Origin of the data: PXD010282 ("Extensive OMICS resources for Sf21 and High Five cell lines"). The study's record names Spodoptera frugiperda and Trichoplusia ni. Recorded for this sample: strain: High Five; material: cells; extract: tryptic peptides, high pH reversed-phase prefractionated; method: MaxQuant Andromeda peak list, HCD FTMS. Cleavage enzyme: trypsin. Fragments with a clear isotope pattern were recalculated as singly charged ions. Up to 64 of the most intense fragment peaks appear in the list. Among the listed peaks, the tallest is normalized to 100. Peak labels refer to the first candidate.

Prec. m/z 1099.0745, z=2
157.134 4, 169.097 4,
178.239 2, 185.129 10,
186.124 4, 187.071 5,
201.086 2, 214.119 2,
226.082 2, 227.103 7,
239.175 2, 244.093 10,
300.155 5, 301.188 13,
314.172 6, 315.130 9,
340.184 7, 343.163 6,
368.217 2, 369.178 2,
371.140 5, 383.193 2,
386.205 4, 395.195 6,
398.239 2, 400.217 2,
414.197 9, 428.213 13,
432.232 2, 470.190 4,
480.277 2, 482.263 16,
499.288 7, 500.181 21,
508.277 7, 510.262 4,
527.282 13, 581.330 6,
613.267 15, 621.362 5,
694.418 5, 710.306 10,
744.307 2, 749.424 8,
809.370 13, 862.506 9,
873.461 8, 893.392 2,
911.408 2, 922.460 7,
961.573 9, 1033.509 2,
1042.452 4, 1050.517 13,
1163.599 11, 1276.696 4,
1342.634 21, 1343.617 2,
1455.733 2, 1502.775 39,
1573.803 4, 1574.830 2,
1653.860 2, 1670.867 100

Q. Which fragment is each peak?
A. y6 710.31; y7 +V 809.37; y8 +I 922.46; y9 +Q 1050.52; y10 +I 1163.60; y11 +I 1276.70; y13 +PE 1502.78; y14 +A 1573.80; y15 +P 1670.87; b2 +LA 185.13; b3 +E 314.17; b4 +N 428.21; b5 +V 527.28; y15-NH3 1653.86; b5-NH3 510.26; a2 157.13; a4 400.22; a5 499.29; PA internal 169.10; NV-CO internal 186.12; AE internal 201.09; NV internal 214.12; EN-H2O internal 226.08; PE internal 227.10; EN internal 244.09; AEN internal 315.13; ENV internal 343.16; PAPE internal 395.20; AENV internal 414.20; PAPEI internal 508.28; PEIIQ internal 581.33; PAPEII internal 621.36; PEIIQI internal 694.42

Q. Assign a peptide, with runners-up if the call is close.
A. LAENVPAPEIIQIVSEDTMK, 0.99

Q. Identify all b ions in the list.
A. b2, b3, b4 and b5.

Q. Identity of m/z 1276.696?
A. At m/z 1276.696 the ion is y11, which denotes the last 11 residues (IIQIVSEDTMK), charge 1+.

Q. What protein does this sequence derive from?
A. protein disulfide-isomerase (LOC113496778, A0A7E5VUT9, Trichoplusia ni), residues 258 to 277.

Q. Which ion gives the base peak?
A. mz=1670.867; ion=y15; description=the last 15 residues (PAPEIIQIVSEDTMK), charge 1+